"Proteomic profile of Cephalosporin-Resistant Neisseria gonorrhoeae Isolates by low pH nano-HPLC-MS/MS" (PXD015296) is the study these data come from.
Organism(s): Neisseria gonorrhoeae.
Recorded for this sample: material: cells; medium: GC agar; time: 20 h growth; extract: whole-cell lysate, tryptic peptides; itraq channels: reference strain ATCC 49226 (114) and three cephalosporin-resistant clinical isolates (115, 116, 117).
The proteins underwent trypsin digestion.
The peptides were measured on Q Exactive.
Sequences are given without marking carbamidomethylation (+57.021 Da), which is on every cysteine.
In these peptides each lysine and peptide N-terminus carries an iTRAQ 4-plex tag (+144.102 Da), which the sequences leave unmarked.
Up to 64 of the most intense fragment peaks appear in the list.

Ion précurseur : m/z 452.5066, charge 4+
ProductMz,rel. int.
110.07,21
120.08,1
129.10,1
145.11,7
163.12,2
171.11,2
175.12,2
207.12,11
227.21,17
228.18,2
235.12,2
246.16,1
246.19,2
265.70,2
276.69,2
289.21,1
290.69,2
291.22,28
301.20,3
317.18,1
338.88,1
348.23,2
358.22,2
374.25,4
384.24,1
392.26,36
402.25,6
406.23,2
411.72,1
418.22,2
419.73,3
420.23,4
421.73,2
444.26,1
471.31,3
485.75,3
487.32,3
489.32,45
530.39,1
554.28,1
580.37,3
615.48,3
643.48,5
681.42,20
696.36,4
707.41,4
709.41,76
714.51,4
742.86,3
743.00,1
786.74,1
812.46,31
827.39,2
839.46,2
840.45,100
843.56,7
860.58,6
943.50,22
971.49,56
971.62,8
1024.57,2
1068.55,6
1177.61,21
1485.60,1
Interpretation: YKEMMPHIPTK
Probability correct: 99%
Not ruled out: none in contention
PTMs: only the fixed ones; Monoisotopic mass: 1805.9898 Da; Cleavages seen: 8 of 10; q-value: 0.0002; Protein: Lipoyl synthase (lipA, Q5F8I0); Location: 219-229; Taxon: Neisseria gonorrhoeae; Measured neutral mass: 1805.997 Da; Stretches of unproven order: Y1-K2, H7-I8
Peak labels: 291.22 y1, 392.26 y2, 489.32 y3, 580.37 b2, 290.69 b2^2+, 709.41 b3, 840.45 b4, 971.49 b5, 1068.55 b6, 374.25 y2-18, 471.31 y3-18, 411.72 b4-18^2+, 681.42 a3, 812.46 a4, 943.50 a5, 207.12 internal PH-28, 235.12 internal PH, 384.24 internal KE-18, 402.25 internal KE, 110.07 Imm-H, 145.11 tag ion